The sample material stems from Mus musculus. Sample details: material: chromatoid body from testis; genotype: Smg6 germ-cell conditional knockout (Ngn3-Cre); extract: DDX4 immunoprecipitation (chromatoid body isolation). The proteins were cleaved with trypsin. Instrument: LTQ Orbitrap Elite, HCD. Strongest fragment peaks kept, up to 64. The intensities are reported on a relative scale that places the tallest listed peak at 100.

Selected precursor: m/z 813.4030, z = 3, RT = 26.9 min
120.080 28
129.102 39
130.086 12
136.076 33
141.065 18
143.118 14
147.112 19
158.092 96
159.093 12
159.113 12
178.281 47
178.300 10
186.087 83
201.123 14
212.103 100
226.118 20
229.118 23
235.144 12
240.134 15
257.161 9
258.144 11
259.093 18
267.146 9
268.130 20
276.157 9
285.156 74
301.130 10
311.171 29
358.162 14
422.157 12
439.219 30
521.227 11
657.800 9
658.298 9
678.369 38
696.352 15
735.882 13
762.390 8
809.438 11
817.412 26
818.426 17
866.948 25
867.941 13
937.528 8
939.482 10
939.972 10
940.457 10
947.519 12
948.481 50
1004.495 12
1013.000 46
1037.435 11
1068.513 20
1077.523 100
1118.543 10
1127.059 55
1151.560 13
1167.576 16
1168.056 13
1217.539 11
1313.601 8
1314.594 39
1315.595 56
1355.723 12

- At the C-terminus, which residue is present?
  Lysine (K).

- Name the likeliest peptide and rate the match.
  NAVEEYVYDFRDKLGTVYEK
P(correct): 99%

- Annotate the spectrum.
  120.080 imm(F); 129.102 y1-H2O; 130.086 y1-NH3; 136.076 imm(Y); 147.112 y1; 158.092 a2; 186.087 b2; 201.123 internal TV; 229.118 internal VE; 257.161 a3; 258.144 y2-H2O; 259.093 internal EE; 267.146 b3-H2O; 268.130 b3-NH3; 276.157 y2; 285.156 b3; 358.162 internal VEE; 422.157 internal EEY; 439.219 y3; 521.227 internal VEEY; 678.369 y11++; 696.352 y6; 735.882 y12++; 809.438 y7; 817.412 y13++; 866.948 y14++; 937.528 y8; 939.482 y15-H2O++; 939.972 y15-NH3++; 948.481 y15++; 1004.495 y16-NH3++; 1013.000 y16++; 1068.513 y17-H2O++; 1077.523 y17++; 1118.543 y18-NH3++; 1127.059 y18++; 1355.723 y11

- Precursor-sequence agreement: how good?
  The mass error is +2.9 ppm, as the calculated m/z is 813.4007.

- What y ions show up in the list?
  y1, y2, y3, y6, y7, y8, y11, y12, y13, y14, y15, y16, y17 and y18.

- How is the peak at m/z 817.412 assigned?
  Peak m/z 817.412 -> y13++: the last 13 residues (YDFRDKLGTVYEK), charge 2+.

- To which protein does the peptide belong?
  Heat shock 70 kDa protein 4L (Hspa4l, P48722), residues 622 to 641.